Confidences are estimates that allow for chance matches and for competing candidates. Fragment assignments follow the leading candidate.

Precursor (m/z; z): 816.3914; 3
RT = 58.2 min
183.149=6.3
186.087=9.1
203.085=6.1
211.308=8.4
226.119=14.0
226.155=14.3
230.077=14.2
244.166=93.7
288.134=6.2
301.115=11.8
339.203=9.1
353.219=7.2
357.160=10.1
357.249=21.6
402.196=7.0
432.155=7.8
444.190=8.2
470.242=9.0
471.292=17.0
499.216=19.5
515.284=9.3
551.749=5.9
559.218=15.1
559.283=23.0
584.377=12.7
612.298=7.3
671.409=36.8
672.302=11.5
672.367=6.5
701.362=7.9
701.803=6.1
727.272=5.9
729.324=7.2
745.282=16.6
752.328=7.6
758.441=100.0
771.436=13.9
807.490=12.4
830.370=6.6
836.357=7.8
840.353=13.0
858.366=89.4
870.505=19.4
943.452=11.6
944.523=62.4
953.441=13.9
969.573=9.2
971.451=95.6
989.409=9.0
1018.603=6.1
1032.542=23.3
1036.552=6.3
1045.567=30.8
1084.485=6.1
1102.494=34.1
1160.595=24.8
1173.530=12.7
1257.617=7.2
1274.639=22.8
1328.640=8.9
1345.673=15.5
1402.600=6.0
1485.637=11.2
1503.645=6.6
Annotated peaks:
- 183.149: a2
- 186.087: int AN
- 203.085: int MA
- 226.119: int PQ
- 226.155: y2-H2O
- 230.077: int ND
- 244.166: y2
- 288.134: int TW
- 301.115: int AND
- 339.203: b3
- 357.160: int PQM
- 357.249: y3
- 402.196: int SSLN
- 432.155: int MAND
- 444.190: int PQMS
- 470.242: b4
- 471.292: y4
- 559.218: int PQMSD
- 584.377: y5
- 671.409: y6
- 672.302: b6
- 729.324: b7
- 758.441: y7
- 830.370: a8
- 840.353: b8-H2O
- 858.366: b8
- 943.452: a9
- 944.523: y8
- 953.441: b9-H2O
- 971.451: b9
- 1045.567: y9
- 1084.485: b10-H2O
- 1102.494: b10
- 1160.595: y10
- 1173.530: b11
- 1257.617: y11-NH3
- 1274.639: y11
- 1328.640: y12-NH3
- 1345.673: y12
- 1402.600: b13
- 1485.637: b14-H2O
- 1503.645: b14
Sequence: LPQMSDGEIMANDTWSSLNLPK (0.95)
PTMs: none
Matched intensity: 80%
Backbone bonds with an ion: 17 of 21
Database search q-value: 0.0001
Source protein: Sll1033 protein (sll1033, P72756)
Neutral mass: 2446.152 Da

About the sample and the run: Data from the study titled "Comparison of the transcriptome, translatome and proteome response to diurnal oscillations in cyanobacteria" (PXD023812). Taxon: Synechocystis sp. PCC 6803 substr. GT-I. Bead-beating lysis in 8 M urea/TEAB, DTT/CAA reduction-alkylation, Lys-C then trypsin digestion, C18 Sep-Pak cleanup; nanoLC on 50 cm C18 column, 90 min gradient, Q Exactive HF data-dependent Top 8 acquisition. Sample conditions: strain: PCC 6803 substrain GT-I; material: cells; medium: BG-11; setting: turbidostat photobioreactor, artificial day-night light regime, 7% CO2. The protein sample was treated with trypsin for digestion. Data were collected with HCD fragmentation on Q Exactive HF.